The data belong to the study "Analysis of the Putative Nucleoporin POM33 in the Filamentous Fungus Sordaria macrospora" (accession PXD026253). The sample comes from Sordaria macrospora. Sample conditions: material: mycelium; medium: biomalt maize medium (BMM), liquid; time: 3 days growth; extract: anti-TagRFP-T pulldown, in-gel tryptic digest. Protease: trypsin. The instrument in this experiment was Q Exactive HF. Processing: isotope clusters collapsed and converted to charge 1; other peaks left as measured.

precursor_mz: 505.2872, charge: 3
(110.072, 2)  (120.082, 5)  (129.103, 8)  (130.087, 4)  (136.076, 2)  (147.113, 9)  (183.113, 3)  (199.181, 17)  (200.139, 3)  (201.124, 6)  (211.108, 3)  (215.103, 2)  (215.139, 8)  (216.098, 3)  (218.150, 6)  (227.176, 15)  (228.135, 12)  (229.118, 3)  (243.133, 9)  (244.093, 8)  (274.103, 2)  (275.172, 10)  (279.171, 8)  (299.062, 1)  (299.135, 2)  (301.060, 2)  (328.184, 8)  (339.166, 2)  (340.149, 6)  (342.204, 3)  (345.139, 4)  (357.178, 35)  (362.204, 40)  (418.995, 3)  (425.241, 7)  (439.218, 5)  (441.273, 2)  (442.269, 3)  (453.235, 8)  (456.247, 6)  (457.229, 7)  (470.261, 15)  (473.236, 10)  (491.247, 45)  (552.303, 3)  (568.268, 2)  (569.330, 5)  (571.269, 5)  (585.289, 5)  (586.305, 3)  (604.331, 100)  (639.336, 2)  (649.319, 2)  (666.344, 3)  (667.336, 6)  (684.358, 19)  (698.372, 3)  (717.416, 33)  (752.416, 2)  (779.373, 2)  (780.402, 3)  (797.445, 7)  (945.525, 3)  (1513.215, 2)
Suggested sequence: LNELVDIIIESGAK (prob. 99%)
Calculated mass: 1512.8399 Da
Intensity explained: 86%
Backbone bonds with an ion: 12 of 13
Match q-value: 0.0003
Source protein: Nitronate monooxygenase domain-containing protein (SMACR_01661, A0A8S9A171)
Position in protein: 100-113
Species: Sordaria macrospora
Neutral mass: 1512.840 Da
Fragment assignments:
y1-H2O 129.103
y1-NH3 130.087
y1 147.113
int(II-CO) 199.181
a2 200.139
y2-NH3 201.124
b2-NH3 211.108
int(VD) 215.103
int(EL-CO) 215.139
int(SGA) 216.098
y2 218.150
int(II) 227.176
b2 228.135
int(DI) 229.118
int(EL) 243.133
int(NE) 244.093
int(ESG) 274.103
y3 275.172
b3-H2O 339.166
b3-NH3 340.149
int(ELV) 342.204
int(ESGA) 345.139
b3 357.178
y4 362.204
int(LVDI) 441.273
a4 442.269
b4-NH3 453.235
int(NELV) 456.247
int(ELVD) 457.229
b4 470.261
y5-H2O 473.236
y5 491.247
b5-NH3 552.303
b5 569.330
y6 604.331
b6-H2O 666.344
b6-NH3 667.336
b6 684.358
y7 717.416
b7 797.445
y9 945.525